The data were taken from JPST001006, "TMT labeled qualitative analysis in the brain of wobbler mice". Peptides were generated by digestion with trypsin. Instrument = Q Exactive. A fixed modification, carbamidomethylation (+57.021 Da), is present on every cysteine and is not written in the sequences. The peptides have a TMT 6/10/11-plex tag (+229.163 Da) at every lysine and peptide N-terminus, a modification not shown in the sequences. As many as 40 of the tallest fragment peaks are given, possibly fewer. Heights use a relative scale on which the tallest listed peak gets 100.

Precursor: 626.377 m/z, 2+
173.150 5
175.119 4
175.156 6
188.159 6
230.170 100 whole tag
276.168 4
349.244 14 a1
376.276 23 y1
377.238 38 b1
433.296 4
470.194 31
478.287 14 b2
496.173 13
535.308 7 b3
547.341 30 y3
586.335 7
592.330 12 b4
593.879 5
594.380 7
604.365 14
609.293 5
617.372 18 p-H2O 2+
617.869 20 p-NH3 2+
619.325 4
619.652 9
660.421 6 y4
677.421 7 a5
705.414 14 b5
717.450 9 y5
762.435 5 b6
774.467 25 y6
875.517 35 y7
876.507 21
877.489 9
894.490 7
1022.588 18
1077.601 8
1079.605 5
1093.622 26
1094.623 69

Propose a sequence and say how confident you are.
FTGGIGNK
Est. probability: 99%